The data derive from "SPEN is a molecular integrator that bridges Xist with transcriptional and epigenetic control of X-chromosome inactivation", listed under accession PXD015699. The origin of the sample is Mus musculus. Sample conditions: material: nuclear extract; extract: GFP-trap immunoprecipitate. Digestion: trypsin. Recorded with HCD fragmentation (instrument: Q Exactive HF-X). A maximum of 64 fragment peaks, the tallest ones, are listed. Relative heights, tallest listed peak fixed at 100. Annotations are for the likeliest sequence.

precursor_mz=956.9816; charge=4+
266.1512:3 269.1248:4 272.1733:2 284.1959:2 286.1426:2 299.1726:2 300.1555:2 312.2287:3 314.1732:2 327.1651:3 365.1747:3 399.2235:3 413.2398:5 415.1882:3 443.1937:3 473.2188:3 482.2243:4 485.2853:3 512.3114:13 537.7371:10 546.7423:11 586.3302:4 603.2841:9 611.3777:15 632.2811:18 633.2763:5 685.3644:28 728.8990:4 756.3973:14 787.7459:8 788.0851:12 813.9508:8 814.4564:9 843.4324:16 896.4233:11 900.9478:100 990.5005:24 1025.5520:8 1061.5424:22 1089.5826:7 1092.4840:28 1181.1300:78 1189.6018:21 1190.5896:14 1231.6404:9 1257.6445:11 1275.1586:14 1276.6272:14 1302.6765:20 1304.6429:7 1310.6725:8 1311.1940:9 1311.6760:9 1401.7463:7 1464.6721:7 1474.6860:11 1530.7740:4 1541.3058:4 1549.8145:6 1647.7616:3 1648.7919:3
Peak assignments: 728.8990 [y13++], 813.9508 [y15++ +GI], 1181.1300 [y22++], 787.7459 [y22+++], 1231.6404 [y23++ +T], 1275.1586 [y24++ +S], 1310.6725 [y25++ +A], 632.2811 [b6+], 365.1747 [b7++ +P], 482.2243 [b9++ +FS], 1092.4840 [b10+ +E], 546.7423 [b10++], 603.2841 [b11++ +L], 1464.6721 [b14+ +AST], 1648.7919 [b16+ +PS], 473.2188 [b9-H2O++], 537.7371 [b10-H2O++], 299.1726 [int(QGI)], 314.1732 [int(ELA)], 788.0851 [y22+++ isotope], 814.4564 [y15++ isotope]
Proposed peptides: {"SARDCVPFSELASTPSGAFFQGISFPEISTRPPLGR": "probable"}
Modifications: none | Monoisotopic mass: 3823.8992 Da | Error: -0.5 ppm | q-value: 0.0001 | Residues the ladder does not order: S1-V6, F8-S9, P15-S16, G17-Q21, G22-I23, S24-R36